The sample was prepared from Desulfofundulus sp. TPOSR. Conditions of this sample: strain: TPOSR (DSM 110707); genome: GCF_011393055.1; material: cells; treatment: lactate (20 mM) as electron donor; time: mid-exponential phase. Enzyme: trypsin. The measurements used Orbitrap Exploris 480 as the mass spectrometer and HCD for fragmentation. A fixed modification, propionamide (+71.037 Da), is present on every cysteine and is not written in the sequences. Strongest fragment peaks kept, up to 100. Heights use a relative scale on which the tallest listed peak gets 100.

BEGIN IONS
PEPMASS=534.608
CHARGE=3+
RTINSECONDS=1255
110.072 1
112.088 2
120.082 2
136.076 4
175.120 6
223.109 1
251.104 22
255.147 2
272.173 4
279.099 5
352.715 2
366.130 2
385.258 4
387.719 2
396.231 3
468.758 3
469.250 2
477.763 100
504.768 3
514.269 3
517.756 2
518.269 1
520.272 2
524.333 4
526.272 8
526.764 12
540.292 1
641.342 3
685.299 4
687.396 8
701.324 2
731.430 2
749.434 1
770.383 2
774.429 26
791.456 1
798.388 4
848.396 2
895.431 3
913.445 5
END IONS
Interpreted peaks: 175.120 y1; 540.292 y4; 641.342 y5; 701.324 b6; 848.396 b7; 110.072 imm. H; 112.088 imm. R-NH3; 120.082 imm. F
Match: LNRDSDFLTEHVR
Match confidence: high, 90%
Modifications: none
Molecular formula: C68H108N22O23
Intensity explained: 7%
Bonds covered: 5 of 12
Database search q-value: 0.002
Protein match: Flagellar biosynthesis protein FlhA (flhA, A0A1M6FVV8)
Neutral mass: 1600.802 Da
Stretches of unproven order: L1-D6, E10-V12
Apparently also in the isolation window: DYSYRLPR [z=2] - 272.173 y2; 279.099 b2; 366.130 b3; 385.258 y3; 685.299 b5; 791.456 y6; 895.431 b7